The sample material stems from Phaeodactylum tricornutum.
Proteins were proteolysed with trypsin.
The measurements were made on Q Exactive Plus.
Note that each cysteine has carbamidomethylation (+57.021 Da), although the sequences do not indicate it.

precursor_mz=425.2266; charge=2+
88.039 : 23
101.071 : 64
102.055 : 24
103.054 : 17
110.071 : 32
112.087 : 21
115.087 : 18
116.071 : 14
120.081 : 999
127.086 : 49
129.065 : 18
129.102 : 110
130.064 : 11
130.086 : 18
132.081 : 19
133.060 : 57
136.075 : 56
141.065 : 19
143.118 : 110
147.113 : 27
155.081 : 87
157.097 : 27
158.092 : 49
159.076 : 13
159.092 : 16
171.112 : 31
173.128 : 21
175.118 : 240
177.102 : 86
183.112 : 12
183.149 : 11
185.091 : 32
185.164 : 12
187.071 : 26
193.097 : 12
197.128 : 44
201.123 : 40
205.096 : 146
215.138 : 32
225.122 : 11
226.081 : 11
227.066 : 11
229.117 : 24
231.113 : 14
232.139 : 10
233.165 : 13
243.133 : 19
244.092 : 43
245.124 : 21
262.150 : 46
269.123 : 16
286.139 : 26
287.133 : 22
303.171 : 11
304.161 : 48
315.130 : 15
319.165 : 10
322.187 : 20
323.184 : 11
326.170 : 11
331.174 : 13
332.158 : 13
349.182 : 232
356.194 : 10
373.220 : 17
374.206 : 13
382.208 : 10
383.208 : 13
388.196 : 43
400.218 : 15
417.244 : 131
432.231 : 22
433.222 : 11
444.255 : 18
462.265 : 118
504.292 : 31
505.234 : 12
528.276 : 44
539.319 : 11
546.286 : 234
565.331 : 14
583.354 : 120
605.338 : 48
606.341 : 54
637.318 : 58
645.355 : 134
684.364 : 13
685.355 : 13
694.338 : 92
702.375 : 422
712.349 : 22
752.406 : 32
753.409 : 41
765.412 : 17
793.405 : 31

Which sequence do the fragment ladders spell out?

The precursor at m/z 425.2266, charge 2+, has a neutral mass of 848.439 Da.

With water plus a proton (19.018) as the starting point, the y ladder from the C-terminus reads:
y1 175.118: +156.100 = R
y3 417.244: +242.126 = a gap that could be E + L/I, or K + N
y5 645.355: +228.111 = a gap that could be D + L/I, or E + V, or M + P
y6 702.375: +57.020 = G
Step from the last y ion to MH+: 147.07 = F

b series, N-terminal end first, starting from the mass of a proton (1.007):
b2 205.096: +204.089 = a gap that could be F + G
b3 304.161: +99.065 = V
b5 546.286: +242.125 = a gap that could be E + L/I, or K + N
Going from the last b ion to the whole peptide (MH+ minus water): 285.15 = a gap that could be E + R, or V + W

Between the cleavages of b 304.161 and y 417.244, by the precursor mass: 129.05 = E
Between the cleavages of b 546.286 and y 417.244, by the precursor mass: 113.08 = L/I
Between the cleavages of b 546.286 and y 175.118, by the precursor mass: 129.05 = E

The spectrum matches FGVELER, whose calculated mass is 848.439 Da. The mass differences alone cannot distinguish L from I.

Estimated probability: 99%
Explained peaks: {"imm(E)": 102.06, "imm(R-NH3)": 112.09, "imm(F)": 120.08, "internal-GV-CO": 129.10, "internal-GV": 157.10, "y1-NH3": 158.09, "y1": 175.12, "a2": 177.10, "internal-VE-CO": 201.12, "b2": 205.10, "internal-EL-CO": 215.14, "internal-EL-H2O": 225.12, "internal-VE": 229.12, "internal-EL": 243.13, "internal-GVE": 286.14, "y2-NH3": 287.13, "b3": 304.16, "y5^2": 323.18, "y3-NH3": 400.22, "y3": 417.24, "b5-H2O": 528.28, "b5": 546.29, "y5": 645.36, "y6-H2O": 684.36, "y6-NH3": 685.36, "y6": 702.38}